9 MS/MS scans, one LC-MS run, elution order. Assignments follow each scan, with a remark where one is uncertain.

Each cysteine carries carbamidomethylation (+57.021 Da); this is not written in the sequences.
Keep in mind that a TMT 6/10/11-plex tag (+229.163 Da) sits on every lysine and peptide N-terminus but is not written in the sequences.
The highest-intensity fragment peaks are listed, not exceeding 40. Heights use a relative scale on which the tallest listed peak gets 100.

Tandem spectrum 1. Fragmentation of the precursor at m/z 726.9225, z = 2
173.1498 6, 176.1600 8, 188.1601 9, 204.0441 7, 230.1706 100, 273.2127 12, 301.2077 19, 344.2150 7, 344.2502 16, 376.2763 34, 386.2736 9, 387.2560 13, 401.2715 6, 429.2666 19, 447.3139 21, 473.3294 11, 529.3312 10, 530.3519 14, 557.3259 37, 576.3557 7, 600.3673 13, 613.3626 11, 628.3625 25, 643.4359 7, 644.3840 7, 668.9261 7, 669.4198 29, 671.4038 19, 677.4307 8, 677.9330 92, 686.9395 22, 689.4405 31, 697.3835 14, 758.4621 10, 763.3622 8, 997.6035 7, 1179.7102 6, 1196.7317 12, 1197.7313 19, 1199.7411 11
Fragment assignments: 376.2763 is y1 +K | 473.3294 is y2 +P | 530.3519 is y3 +G | 643.4359 is y4 +L | 386.2736 is b1 +R | 613.3626 is b4-H3PO4 | 677.9330 is precursor-H3PO4^2 | 230.1706 is intact tag
Leading candidate: RSAS[+79.9663]VLGPK
Estimated confidence: 50%
Next best: RS[+79.9663]ASVLGPK, probability 45%
From protein: Voltage-dependent P/Q-type calcium channel subunit alpha-1A (Cacna1a, P97445)
Neutral mass: 1451.830 Da

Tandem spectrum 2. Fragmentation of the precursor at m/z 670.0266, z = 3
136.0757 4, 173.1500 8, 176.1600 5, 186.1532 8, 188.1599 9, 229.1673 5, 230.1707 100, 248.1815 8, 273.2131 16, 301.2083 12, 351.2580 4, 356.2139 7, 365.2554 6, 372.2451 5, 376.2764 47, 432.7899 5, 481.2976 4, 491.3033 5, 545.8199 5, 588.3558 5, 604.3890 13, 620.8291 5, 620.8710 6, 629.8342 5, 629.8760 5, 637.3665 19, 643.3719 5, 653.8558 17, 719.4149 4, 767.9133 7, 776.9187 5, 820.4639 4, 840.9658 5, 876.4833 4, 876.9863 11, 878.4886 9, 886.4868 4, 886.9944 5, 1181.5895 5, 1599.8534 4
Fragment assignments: 376.2764 is y1 +K | 491.3033 is y2 +D | 604.3890 is y3 +L | 719.4149 is y4 +D | 820.4639 is y5 +T | 301.2083 is b1 +A | 372.2451 is b2 +A | 365.2554 is b3^2 +K | 1181.5895 is y8-H3PO4 | 481.2976 is b5-H3PO4^2 | 545.8199 is b6-H3PO4^2 | 653.8558 is b8-H3PO4^2 | 767.9133 is b10-H3PO4^2 | 273.2131 is a1 | 637.3665 is precursor-H3PO4^3 | 136.0757 is imm(Y) | 230.1707 is intact tag
Leading candidate: AAKYS[+79.9663]ETDLDK
Estimated confidence: 99%
From protein: PH and SEC7 domain-containing protein 1 (Psd, Q5DTT2)
Neutral mass: 2007.058 Da

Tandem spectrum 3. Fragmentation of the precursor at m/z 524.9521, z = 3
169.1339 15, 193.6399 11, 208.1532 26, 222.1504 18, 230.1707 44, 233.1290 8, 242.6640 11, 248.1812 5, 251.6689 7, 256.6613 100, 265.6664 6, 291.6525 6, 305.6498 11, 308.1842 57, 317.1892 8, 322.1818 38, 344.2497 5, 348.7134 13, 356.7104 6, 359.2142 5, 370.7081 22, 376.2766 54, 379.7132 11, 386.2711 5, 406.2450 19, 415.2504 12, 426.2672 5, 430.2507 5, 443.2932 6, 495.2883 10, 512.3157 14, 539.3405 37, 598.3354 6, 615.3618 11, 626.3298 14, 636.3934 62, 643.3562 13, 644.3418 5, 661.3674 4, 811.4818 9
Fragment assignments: 376.2766 is y1 +K | 539.3405 is y2 +Y | 636.3934 is y3 +P | 386.2711 is b1 +R | 193.6399 is b1^2 | 443.2932 is b2 +G | 222.1504 is b2^2 | 305.6498 is b3^2 +S[+79.9663] | 426.2672 is b2-NH3 | 512.3157 is b3-H3PO4 | 256.6613 is b3-H3PO4^2 | 643.3562 is b4-H3PO4 | 322.1818 is b4-H3PO4^2 | 370.7081 is b5-H3PO4^2 | 230.1707 is intact tag
Leading candidate: RGS[+79.9663]MPVPYK
Estimated confidence: 99%
From protein: GTP-binding protein REM 2 (Rem2, Q8VEL9)
Neutral mass: 1571.834 Da

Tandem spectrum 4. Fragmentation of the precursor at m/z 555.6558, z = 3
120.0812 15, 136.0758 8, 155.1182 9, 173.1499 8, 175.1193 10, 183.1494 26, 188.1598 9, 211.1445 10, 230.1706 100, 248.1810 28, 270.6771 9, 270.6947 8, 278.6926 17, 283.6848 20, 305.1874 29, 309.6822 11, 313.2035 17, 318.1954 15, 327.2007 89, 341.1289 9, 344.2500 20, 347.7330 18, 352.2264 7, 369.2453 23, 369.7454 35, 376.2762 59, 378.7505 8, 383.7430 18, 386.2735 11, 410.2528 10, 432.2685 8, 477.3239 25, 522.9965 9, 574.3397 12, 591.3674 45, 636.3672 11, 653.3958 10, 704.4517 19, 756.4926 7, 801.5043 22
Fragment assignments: 376.2762 is y1 +K | 477.3239 is y2 +T | 591.3674 is y3 +N | 704.4517 is y4 +L | 801.5043 is y5 +P | 386.2735 is b1 +R | 574.3397 is y3-NH3 | 283.6848 is b3-H3PO4^2 | 653.3958 is b4-H3PO4 | 327.2007 is b4-H3PO4^2 | 383.7430 is b5-H3PO4^2 | 432.2685 is b6-H3PO4^2 | 522.9965 is precursor-H3PO4^3 | 183.1494 is internal-LP-CO | 211.1445 is internal-LP | 230.1706 is intact tag
Leading candidate: RPT[+79.9663]SLPLNTK
Estimated confidence: 70%
Next best: RPTS[+79.9663]LPLNTK, probability 25%
From protein: Bone morphogenetic protein receptor type-2 (Bmpr2, O35607)
Neutral mass: 1663.946 Da

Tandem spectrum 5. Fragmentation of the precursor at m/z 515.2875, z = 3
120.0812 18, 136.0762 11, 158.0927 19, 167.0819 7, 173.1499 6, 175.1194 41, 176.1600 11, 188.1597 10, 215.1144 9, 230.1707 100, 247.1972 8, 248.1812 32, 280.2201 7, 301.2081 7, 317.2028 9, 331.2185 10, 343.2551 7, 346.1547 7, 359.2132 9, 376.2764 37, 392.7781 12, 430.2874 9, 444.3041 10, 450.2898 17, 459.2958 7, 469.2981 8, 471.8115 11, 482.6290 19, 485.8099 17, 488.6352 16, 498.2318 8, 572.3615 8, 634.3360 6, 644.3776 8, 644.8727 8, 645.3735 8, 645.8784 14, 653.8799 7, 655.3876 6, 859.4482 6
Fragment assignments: 175.1194 is y1 +R | 634.3360 is y6 | 158.0927 is y1-NH3 | 215.1144 is y2-NH3 | 346.1547 is y3-NH3 | 859.4482 is y9-H3PO4 | 450.2898 is b5-H3PO4^2 | 485.8099 is b6-H3PO4^2 | 482.6290 is precursor-H3PO4^3 | 230.1707 is intact tag
Leading candidate: KGS[+79.9663]VSALMGR
Estimated confidence: 80%
Next best: KGSVS[+79.9663]ALMGR, probability 15%
From protein: Cullin-4A (Cul4a, Q3TCH7)
Neutral mass: 1542.841 Da

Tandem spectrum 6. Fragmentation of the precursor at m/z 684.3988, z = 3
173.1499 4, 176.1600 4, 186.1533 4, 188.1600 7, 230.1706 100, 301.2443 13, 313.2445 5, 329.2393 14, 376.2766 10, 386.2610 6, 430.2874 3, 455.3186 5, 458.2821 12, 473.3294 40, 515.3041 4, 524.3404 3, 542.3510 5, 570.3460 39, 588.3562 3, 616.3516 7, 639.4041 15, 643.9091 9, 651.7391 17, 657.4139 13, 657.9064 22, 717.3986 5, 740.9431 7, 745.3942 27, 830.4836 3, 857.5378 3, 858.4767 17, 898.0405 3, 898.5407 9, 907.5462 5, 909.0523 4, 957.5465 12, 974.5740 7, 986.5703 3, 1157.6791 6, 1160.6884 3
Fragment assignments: 376.2766 is y1 +K | 473.3294 is y2 +P | 329.2393 is b1 +V | 458.2821 is b2 +E | 515.3041 is b3 +G | 616.3516 is b4 +T | 745.3942 is b5 +E | 858.4767 is b6 +I | 957.5465 is b7 +V | 657.9064 is b8^2 +K | 455.3186 is y2-H2O | 542.3510 is y3-H3PO4 | 639.4041 is y4-H3PO4 | 588.3562 is y6-H2O^2 | 740.9431 is b10-H3PO4^2 | 301.2443 is a1 | 430.2874 is a2 | 717.3986 is a5 | 830.4836 is a6 | 651.7391 is precursor-H3PO4^3 | 230.1706 is intact tag
Leading candidate: VEGTEIVKPS[+79.9663]PK
Estimated confidence: 99%
From protein: E3 ubiquitin-protein ligase RBBP6 (Rbbp6, P97868)
Neutral mass: 2050.175 Da

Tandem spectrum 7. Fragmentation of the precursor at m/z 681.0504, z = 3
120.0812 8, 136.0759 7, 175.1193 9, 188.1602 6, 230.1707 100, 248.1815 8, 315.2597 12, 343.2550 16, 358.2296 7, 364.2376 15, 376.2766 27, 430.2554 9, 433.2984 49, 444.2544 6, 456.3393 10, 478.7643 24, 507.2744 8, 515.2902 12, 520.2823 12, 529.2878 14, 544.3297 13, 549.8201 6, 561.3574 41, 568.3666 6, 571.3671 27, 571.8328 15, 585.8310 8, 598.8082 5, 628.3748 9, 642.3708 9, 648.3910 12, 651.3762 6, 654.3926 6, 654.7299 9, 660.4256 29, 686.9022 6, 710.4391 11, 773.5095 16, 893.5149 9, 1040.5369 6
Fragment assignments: 376.2766 is y1 +K | 433.2984 is y2 +G | 561.3574 is y3 +Q | 660.4256 is y4 +V | 773.5095 is y5 +L | 343.2550 is b1 +I | 456.3393 is b2 +L | 571.3671 is b3 +D | 364.2376 is b4^2 +R | 444.2544 is b5^2 +C | 544.3297 is y3-NH3 | 686.9022 is y10-H3PO4^2 | 710.4391 is b4-NH3 | 478.7643 is b6-H3PO4^2 | 529.2878 is b7-H3PO4^2 | 585.8310 is b8-H3PO4^2 | 642.3708 is b9-H3PO4^2 | 315.2597 is a1 | 648.3910 is precursor-H3PO4^3 | 230.1707 is intact tag
Leading candidate: ILDRCS[+79.9663]TILVQGK
Estimated confidence: 95%
From protein: Sodium/potassium-transporting ATPase subunit alpha-2 (Atp1a2, Q6PIE5)
Neutral mass: 2040.129 Da

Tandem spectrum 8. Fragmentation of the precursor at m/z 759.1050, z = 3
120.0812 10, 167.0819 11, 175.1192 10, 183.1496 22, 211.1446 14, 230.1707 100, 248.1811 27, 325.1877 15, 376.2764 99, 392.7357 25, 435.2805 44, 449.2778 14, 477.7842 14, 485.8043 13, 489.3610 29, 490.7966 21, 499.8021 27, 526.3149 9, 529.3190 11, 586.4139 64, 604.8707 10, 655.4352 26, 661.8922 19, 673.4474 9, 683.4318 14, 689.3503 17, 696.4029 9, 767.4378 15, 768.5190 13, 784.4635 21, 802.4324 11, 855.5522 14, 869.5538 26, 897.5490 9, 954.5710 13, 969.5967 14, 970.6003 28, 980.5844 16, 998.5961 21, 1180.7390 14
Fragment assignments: 376.2764 is y1 +K | 489.3610 is y2 +L | 586.4139 is y3 +P | 673.4474 is y4 +S | 784.4635 is b6 | 392.7357 is b6^2 | 897.5490 is b7 +I | 449.2778 is b7^2 | 998.5961 is b8 +T | 499.8021 is b8^2 | 604.8707 is b10^2 +PL | 661.8922 is b11^2 +N | 655.4352 is y4-H2O | 768.5190 is y5-H2O | 855.5522 is y6-H3PO4 | 969.5967 is y7-H3PO4 | 767.4378 is b6-NH3 | 980.5844 is b8-H2O | 490.7966 is b8-H2O^2 | 696.4029 is b12-H3PO4^2 | 869.5538 is a7 | 970.6003 is a8 | 183.1496 is internal-PL-CO | 211.1446 is internal-PL | 325.1877 is internal-PLN | 230.1707 is intact tag
Leading candidate: RGLNGGITPLNS[+79.9663]ISPLK
Estimated confidence: 55%
Next best: RGLNGGITPLNSIS[+79.9663]PLK, probability 40%
From protein: Cytoplasmic polyadenylation element-binding protein 4 (Cpeb4, Q7TN98)
Neutral mass: 2274.293 Da

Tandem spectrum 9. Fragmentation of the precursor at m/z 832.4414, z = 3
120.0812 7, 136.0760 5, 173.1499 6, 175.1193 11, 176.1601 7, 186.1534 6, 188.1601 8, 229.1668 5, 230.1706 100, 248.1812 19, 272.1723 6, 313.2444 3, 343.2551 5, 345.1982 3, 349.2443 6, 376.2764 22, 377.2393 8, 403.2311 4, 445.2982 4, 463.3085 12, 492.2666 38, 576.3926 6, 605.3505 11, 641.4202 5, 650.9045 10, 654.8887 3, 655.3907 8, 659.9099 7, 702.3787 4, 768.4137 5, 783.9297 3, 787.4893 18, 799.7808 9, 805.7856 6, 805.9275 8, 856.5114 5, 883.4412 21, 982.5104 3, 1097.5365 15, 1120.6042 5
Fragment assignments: 376.2764 is y1 +K | 463.3085 is y2 +S | 576.3926 is y3 +L | 787.4893 is y5 +PN | 377.2393 is b1 +F | 492.2666 is b2 +D | 605.3505 is b3 +L | 768.4137 is b4 +Y | 883.4412 is b5 +D | 982.5104 is b6 +V | 1097.5365 is b7 +D | 445.2982 is y2-H2O | 856.5114 is y6-H3PO4 | 650.9045 is y8-H3PO4^2 | 805.9275 is b10-H3PO4^2 | 349.2443 is a1 | 799.7808 is precursor-H3PO4^3 | 120.0812 is imm(F) | 136.0760 is imm(Y) | 230.1706 is intact tag
Leading candidate: FDLYDVDSKS[+79.9663]PNLSK
Estimated confidence: 95%
From protein: Copine-8 (Cpne8, Q9DC53)
Neutral mass: 2494.302 Da

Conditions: Taxon: Mus musculus. The study asks which phosphorylation sites in mouse cortical neurons depend on the kinase SLK. Cultured neurons were transduced with control or shRNA against Slk lentivirus (5 replicates each), TMT10plex-labelled, combined, phospho-enriched and fractionated, so each run holds all conditions mixed. Experimental condition: material: cultured cortical neurons; time: 14-15 days in vitro; medium: Basal Medium Eagle with B-27, FBS, glucose, L-glutamine; extract: phosphopeptide enrichment; mixed conditions: control vector (channels 126-128C) and Slk knockdown shRNA (channels 129N-131). Protease: trypsin. Fragmentation was carried out by HCD, with Q Exactive as the instrument.